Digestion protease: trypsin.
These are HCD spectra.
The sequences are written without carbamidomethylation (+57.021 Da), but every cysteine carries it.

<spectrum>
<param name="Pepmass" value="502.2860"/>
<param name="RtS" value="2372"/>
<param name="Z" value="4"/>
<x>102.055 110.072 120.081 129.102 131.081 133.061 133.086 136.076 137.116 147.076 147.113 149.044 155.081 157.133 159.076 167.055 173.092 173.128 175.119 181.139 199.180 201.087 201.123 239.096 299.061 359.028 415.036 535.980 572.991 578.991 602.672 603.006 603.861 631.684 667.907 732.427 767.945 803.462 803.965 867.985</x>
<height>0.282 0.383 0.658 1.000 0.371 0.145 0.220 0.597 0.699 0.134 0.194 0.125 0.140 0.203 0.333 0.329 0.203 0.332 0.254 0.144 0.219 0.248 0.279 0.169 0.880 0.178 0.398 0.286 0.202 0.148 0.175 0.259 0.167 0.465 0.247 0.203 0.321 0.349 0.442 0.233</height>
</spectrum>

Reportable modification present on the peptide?
No, there is none to report.

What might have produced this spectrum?
LSAEAAEKLKNRYIIMR
Match probability: 99%

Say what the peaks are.
immonium Y at 136.08; y16 3+ at 631.68; y13 2+ M+1 at 803.97; y13 2+ at 803.46; a2 at 173.13; y12 2+ at 767.95; y13 3+ at 535.98; immonium E at 102.06; b2 at 201.12; y15 3+ M+1 at 603.01; y1 at 175.12; y10 2+ at 667.91; y14 2+ at 867.99; y11 2+ at 732.43; y15 3+ at 602.67; y9 2+ at 603.86; y14 3+ at 578.99

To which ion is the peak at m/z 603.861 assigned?
m/z: 603.861 | Ion: y9 2+ | Description: the last 9 residues (LKNRYIIMR), charge 2+

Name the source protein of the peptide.
DNA replication licensing factor MCM5 (MCM5, P33992), residues 574 to 590.